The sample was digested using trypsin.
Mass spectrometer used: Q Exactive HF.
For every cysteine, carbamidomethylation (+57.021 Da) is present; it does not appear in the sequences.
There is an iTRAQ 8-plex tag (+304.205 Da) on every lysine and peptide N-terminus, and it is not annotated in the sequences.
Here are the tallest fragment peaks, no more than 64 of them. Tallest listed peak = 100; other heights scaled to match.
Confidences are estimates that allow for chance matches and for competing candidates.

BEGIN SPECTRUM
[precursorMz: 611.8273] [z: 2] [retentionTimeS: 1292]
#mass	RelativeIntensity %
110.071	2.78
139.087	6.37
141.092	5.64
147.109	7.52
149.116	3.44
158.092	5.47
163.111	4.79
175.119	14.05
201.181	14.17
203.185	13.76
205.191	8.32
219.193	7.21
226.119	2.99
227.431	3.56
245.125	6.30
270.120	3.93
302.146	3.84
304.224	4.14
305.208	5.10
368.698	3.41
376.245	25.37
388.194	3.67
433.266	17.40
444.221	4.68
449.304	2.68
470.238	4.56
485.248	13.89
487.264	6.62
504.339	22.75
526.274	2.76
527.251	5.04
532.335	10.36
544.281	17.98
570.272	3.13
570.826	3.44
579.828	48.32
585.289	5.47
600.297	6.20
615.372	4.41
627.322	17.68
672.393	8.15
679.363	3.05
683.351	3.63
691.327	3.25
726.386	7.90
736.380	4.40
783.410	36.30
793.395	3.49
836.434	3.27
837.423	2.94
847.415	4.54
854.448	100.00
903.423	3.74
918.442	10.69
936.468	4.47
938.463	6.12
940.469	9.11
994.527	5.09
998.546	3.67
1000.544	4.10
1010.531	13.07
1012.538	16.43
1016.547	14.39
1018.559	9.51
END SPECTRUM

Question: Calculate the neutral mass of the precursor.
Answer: 1221.640 Da, calculated as (m/z − 1.00728) × 2.

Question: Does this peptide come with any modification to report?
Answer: Affirmative: oxidation on M4.

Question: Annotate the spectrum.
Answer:
y1 +R 175.119
y5 487.264
y6 +G 544.281
y7 +M[Oxidation] 691.327
y9 +GV 847.415
b1 +A 376.245
b2 +G 433.266
b3 +V 532.335
b4 +M[Oxidation] 679.363
y1-NH3 158.092
y2-NH3 245.125
y3-NH3 302.146
y5-NH3 470.238
y6-H2O 526.274
y6-NH3 527.251
y7-CH4SO 627.322
y8-CH4SO 726.386
y9-CH4SO 783.410
b4-CH4SO 615.372
b5-CH4SO 672.393
a3 504.339
parent-CH4SO++ 579.828
internal GPA 226.119

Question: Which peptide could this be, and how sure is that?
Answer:
1. AGVM[Oxidation]GPAGSR - 99%

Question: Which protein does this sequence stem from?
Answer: Collagen type I alpha 2 chain (COL1A2, A0A452G3V6), residues 272 to 281.

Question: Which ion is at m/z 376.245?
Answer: Peak m/z 376.245 -> b1: the first residue (A), charge 1+.